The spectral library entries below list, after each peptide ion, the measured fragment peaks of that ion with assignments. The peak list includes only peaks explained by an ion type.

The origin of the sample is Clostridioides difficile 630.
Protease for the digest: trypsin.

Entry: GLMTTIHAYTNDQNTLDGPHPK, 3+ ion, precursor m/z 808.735
<pre>
535.30 : 244 (y5+);
650.33 : 125 (y6+);
754.40 : 63 (b7+);
763.42 : 157 (y7+);
825.44 : 115 (b8+);
864.47 : 199 (y8+);
960.50 : 67 (y9-H2O+);
970.49 : 70 (b9-H2O+);
978.51 : 240 (y9+);
988.50 : 271 (b9+);
1071.54 : 113 (b10-H2O+);
1089.54 : 279 (b10+);
1203.60 : 175 (b11+);
1300.61 : 99 (b12-H2O+);
1318.62 : 399 (b12+);
1428.67 : 68 (b13-H2O+);
1446.68 : 163 (b13+);
1599.75 : 88 (y14+);
1670.79 : 118 (y15+);
1789.84 : 115 (y16-H2O+);
1807.85 : 399 (y16+);
1920.94 : 178 (y17+);
2021.98 : 111 (y18+);
2106.02 : 68 (y19-NH3+);
2123.04 : 157 (y19+);
2163.01 : 133 (b20-H2O+);
2181.01 : 240 (b20+);
2236.05 : 68 (y20-H2O+);
2254.07 : 81 (y20+);
2424.18 : 1000 (parent+)
</pre>
Confidence: fairly high, 90%

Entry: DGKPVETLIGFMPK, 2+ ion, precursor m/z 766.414
<pre>
579.30 : 12 (y5+);
692.38 : 18 (y6+);
805.47 : 12 (y7+);
906.51 : 44 (y8+);
1017.55 : 14 (y9-H2O+);
1035.56 : 66 (y9+);
1134.62 : 31 (y10+);
1157.62 : 18 (b11+);
1213.67 : 29 (y11-H2O+);
1231.67 : 1000 (y11+);
1270.65 : 21 (b12-H2O+);
1288.66 : 52 (b12+);
1416.79 : 20 (y13+);
1531.82 : 50 (parent+)
</pre>
Confidence: high, 99%